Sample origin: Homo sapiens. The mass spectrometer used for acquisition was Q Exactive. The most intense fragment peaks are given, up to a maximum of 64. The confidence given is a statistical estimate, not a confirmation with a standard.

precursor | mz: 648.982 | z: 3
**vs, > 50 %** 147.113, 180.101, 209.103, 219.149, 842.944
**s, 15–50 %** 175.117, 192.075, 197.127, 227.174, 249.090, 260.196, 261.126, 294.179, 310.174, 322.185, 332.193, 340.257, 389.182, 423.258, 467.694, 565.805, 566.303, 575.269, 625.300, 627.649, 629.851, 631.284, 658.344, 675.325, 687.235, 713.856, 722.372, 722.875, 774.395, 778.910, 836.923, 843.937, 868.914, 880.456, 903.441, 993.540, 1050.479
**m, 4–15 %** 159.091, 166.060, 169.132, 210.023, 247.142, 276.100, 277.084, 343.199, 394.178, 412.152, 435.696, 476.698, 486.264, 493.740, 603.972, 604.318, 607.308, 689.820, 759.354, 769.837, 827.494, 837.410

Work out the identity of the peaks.
  147.113 y1 +K
  294.179 y2 +F
  880.456 y7
  993.540 y8 +L
  565.805 y9++ +H
  629.851 y10++ +K
  868.914 y14++
  625.300 y15+++ +H
  209.103 b2 +AH
  687.235 b6
  476.698 b8++ +KH
  689.820 b12++
  769.837 b13++ +C(cam)
  722.372 y12-NH3++
  836.923 y14-CH4SO++
  467.694 b8-H2O++
  627.649 parent-CH4SO+++
  566.303 y9++ isotope
  722.875 y12-NH3++ isotope

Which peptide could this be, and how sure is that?
AHM(ox)ESDKHLEALC(cam)LFK
Conf.: very high, 99%